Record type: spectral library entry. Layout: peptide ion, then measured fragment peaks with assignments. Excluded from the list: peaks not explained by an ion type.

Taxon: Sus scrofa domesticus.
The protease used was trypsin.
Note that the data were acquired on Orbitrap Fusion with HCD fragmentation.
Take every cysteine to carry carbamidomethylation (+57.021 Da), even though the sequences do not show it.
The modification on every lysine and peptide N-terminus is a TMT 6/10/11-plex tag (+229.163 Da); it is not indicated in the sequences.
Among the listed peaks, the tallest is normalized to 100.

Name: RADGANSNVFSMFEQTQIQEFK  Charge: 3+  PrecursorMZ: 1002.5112
120.081 [33.2] [imm(F)]
212.103 [8.7] [int(QT-18)]
230.113 [19.0] [int(QT)]
230.170 [35.0] [cleaved tag]
258.109 [10.2] [int(EQ)]
277.117 [13.8] [int(FE)]
286.670 [8.4] [b3^2]
376.275 [55.0] [y1]
405.176 [10.6] [int(FEQ)]
499.751 [10.0] [b8-17^2]
508.259 [95.3] [b8^2]
523.344 [87.8] [y2]
549.279 [11.0] [b9-17^2]
557.794 [50.3] [b9^2]
572.335 [50.2] [b3]
622.817 [9.3] [b10-17^2]
631.328 [50.4] [b10^2]
634.379 [8.2] [y3-18]
652.386 [66.2] [y3]
665.838 [62.5] [b11-18^2]
674.843 [80.3] [b11^2]
700.394 [10.4] [b5]
731.359 [14.9] [b12-18^2]
731.858 [15.8] [b12-18^2+i]
740.364 [33.3] [b12^2]
762.431 [12.0] [y4-18]
763.421 [30.3] [y4-17]
780.444 [100.0] [y4]
813.895 [26.6] [b13^2]
878.419 [26.7] [b14^2]
878.920 [31.5] [b14^2+i]
893.528 [58.6] [y5]
942.450 [21.3] [b15^2]
984.463 [12.0] [b16-17^2]
992.972 [13.6] [b16^2]
1004.561 [13.6] [y6-17]
1015.510 [17.9] [b8]
1021.587 [16.6] [y6]
1048.487 [15.8] [b17-17^2]
1057.007 [9.8] [b17^2]
1122.632 [25.6] [y7]
1233.671 [15.2] [y8-17]
1261.642 [9.2] [b10]
Chance of being right: 99%

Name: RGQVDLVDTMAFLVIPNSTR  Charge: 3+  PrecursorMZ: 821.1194
101.071 [9.1] [imm(Q)]
120.081 [68.8] [imm(F)]
175.119 [23.3] [y1]
230.170 [100.0] [cleaved tag]
393.227 [24.2] [b5^2]
556.816 [24.8] [b8^2]
574.294 [16.5] [y5]
607.341 [13.9] [b9^2]
672.859 [10.3] [b10^2]
708.380 [14.1] [b11^2]
786.443 [11.9] [y7]
899.526 [9.9] [y8]
1001.511 [18.3] [y18-17^2]
Chance of being right: 99%

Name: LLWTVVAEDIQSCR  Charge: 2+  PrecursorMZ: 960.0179
101.071 [4.7] [imm(Q)]
158.092 [4.4] [y1-17]
175.118 [12.8] [y1]
230.170 [100.0] [cleaved tag]
315.259 [22.8] [a1]
318.122 [4.9] [y2-17]
343.254 [43.3] [b1]
428.342 [5.8] [a2]
456.338 [31.4] [b2]
614.420 [5.4] [a3]
642.418 [10.0] [b3]
663.323 [25.7] [y5]
743.464 [12.6] [b4]
778.350 [4.4] [y6]
824.525 [5.2] [b5-18]
842.534 [15.3] [b5]
978.433 [4.5] [y8]
1077.493 [7.5] [y9]
1176.566 [5.4] [y10]
1256.712 [6.5] [b9]
1277.620 [8.2] [y11]
1463.679 [5.4] [y12]
Chance of being right: 99%

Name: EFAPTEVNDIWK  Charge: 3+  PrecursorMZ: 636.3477
102.055 [11.9] [imm(E)]
120.081 [19.6] [imm(F)]
159.091 [20.5] [imm(W)]
230.170 [83.7] [cleaved tag]
359.214 [13.7] [b1]
376.275 [100.0] [y1]
506.281 [17.8] [b2]
549.321 [7.7] [a3]
562.354 [82.8] [y2]
577.318 [49.8] [b3]
675.436 [8.2] [y3]
757.407 [13.8] [b5-18]
775.418 [10.8] [b5]
876.463 [5.2] [a6]
904.461 [30.6] [b6]
Chance of being right: 99%